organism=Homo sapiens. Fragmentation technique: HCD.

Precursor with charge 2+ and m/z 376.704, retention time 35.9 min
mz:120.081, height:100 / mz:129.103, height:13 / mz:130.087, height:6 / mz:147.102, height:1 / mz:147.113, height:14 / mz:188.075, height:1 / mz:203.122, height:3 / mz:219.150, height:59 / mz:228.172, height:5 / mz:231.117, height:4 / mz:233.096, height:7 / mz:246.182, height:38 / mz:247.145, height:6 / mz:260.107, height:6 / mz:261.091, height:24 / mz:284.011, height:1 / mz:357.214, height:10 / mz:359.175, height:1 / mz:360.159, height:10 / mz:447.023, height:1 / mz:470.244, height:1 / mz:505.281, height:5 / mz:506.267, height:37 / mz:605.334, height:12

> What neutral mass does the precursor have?
751.393 Da, i.e. (m/z − 1.00728) × 2.

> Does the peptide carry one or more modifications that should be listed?
Yes, it has deamidation on Q4.

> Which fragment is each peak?
y(1) (147.113) | y(2) (246.182) | y(4) (506.267) | y(5) (605.334) | b(2) (247.145) | y(1)-H2O (129.103) | y(1)-NH3 (130.087) | y(2)-H2O (228.172) | y(3)-H2O (357.214) | a(2) (219.150) | int. VM-CO (203.122) | int. VM (231.117) | int. MQ[Deamidated]-CO (233.096) | int. MQ[Deamidated] (261.091) | int. VMQ[Deamidated] (360.159) | F immonium (120.081)

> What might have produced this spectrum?
FVMQ[Deamidated]VK
Confidence: high, 98%

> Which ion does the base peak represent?
That's F immonium at m/z 120.081, in other words the immonium ion of phenylalanine.